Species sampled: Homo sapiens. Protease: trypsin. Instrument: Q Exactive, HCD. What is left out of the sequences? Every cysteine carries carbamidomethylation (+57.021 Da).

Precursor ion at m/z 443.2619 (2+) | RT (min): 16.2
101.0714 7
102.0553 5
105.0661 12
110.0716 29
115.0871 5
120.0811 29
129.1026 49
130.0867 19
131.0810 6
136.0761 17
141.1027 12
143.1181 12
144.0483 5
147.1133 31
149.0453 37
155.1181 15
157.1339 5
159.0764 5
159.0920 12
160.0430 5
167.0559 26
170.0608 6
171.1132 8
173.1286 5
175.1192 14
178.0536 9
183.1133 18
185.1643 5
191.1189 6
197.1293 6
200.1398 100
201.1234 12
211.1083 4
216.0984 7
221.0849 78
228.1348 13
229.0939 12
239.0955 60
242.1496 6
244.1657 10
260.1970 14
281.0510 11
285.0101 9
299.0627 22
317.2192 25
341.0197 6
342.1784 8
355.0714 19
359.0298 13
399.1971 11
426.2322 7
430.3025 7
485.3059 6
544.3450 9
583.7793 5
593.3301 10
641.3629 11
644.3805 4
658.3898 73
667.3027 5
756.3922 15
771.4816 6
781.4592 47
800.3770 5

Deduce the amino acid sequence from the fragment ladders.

Precursor record: m/z 443.2619 | charge 2+ | neutral mass 884.509 Da.

y series, C-terminal residue first, counted from water plus a proton (19.018):
y1 147.1133: +128.0955 = K
y2 260.1970: +113.0837 = L/I
y3 317.2192: +57.0222 = G
y4 430.3025: +113.0833 = L/I
y5 544.3450: +114.0425 = N
y6 658.3898: +114.0448 = N
y7 771.4816: +113.0918 = L/I
Gap from the last y ion to MH+: 114.03 = N

For the b series, read from the N-terminus and start from a proton (1.007):
b2 228.1348: +227.1275 = perhaps A + R, or L/I + N, or Q + V (order unknown)
b3 342.1784: +114.0436 = N

matched_peptide = NINNIGIK; calculated_mass = 884.508 Da. The masses do not tell L from I, so that choice is not read from the ladders.

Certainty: very high
Interpreted peaks: 129.10 (y1-H2O); 130.09 (y1-NH3); 147.11 (y1); 200.14 (a2); 211.11 (b2-NH3); 228.13 (b2); 260.20 (y2); 317.22 (y3); 342.18 (b3); 399.20 (internal NNIG); 430.30 (y4); 544.35 (y5); 641.36 (y6-NH3); 658.39 (y6); 771.48 (y7)